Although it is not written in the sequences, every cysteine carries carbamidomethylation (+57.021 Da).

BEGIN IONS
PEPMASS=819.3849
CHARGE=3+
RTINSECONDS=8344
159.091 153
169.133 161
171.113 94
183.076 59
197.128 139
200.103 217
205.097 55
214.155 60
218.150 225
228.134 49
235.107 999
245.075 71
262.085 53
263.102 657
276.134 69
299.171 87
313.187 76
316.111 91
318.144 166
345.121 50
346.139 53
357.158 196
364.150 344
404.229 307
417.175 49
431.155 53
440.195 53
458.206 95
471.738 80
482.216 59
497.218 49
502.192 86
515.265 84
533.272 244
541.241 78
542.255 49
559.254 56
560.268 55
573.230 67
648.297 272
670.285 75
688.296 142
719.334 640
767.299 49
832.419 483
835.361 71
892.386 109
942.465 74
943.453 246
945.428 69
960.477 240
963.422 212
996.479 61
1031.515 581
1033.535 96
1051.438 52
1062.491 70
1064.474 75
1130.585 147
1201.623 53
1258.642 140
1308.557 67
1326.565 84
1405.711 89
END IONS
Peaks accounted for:
- y2, 218.150
- y3, 404.229
- y4, 533.272
- y5, 648.297
- y6, 719.334
- y7, 832.419
- y8, 960.477
- y9, 1031.515
- y10, 1130.585
- y11, 1201.623
- y12, 1258.642
- y13, 1405.711
- b2, 263.102
- b3, 364.150
- b5, 560.268
- b9, 1051.438
- b12, 1326.565
- y4-H2O, 515.265
- y8-H2O, 942.465
- y8-NH3, 943.453
- y8-H2O(2+), 471.738
- b3-H2O, 346.139
- b5-H2O, 542.255
- b12-H2O, 1308.557
- a2, 235.107
- internal-PV-CO, 169.133
- internal-AV, 171.113
- internal-PV, 197.128
- internal-AQ, 200.103
- internal-FG, 205.097
- internal-GAV, 228.134
- internal-DE, 245.075
- internal-CT, 262.085
- internal-FGA, 276.134
- internal-VAQ, 299.171
- internal-AQL, 313.187
- internal-ADE, 316.111
- internal-PVC, 357.158
- internal-DEW, 431.155
- internal-TPVC, 458.206
- internal-ADEW, 502.192
- internal-PVCTT, 559.254
- internal-PVCTTE, 688.296
- W immonium, 159.091
Leading candidate: DFTPVCTTEFGAVAQLADEWAK
How sure: 0.99
Calculated monoisotopic mass: 2455.1366 Da
Mass error: -1.5 ppm
Matched intensity: 84%
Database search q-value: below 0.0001
Observed mass: 2455.133 Da
Residues the ladder does not order: D1-F2, P4-V5, C6-E9, A21-K22

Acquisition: Organisms in this study: Alteromonas macleodii and Ruegeria pomeroyi DSS-3. Sample details: strain: DSS-3; material: cells; medium: glucose + acetate. Digestion: trypsin. Data were collected on Orbitrap Fusion.